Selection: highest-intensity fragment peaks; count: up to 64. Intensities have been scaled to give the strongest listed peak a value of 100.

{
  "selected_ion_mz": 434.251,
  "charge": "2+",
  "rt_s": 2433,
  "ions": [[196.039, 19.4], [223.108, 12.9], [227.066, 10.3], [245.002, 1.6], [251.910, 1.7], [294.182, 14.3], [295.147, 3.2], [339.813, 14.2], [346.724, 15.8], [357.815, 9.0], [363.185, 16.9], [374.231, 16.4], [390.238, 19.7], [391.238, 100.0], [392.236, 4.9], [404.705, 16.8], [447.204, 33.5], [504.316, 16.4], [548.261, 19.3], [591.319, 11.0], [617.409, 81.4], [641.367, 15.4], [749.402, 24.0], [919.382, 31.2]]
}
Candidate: SYLLPFK
Confidence: firm
Next best: -
Elemental formula: C44H66N8O10
Bond coverage: 4 of 6
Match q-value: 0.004
Protein match: Glucose-6-phosphate isomerase (pgi, A0A1M5S0I3)
Protein positions: 455-461
Measured neutral mass: 866.487 Da
Termini: one end was not made by the enzyme
Order taken from the database: S1-Y2, F6-K7
Marked peaks:
391.238 → y3
617.409 → y5
390.238 → internal YLL
504.316 → y4
294.182 → y2
223.108 → a2

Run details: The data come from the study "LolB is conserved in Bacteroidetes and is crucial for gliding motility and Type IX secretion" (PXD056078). The origin of the sample is Flavobacterium johnsoniae. Enzyme: trypsin. The experiment used timsTOF Pro as its mass spectrometer.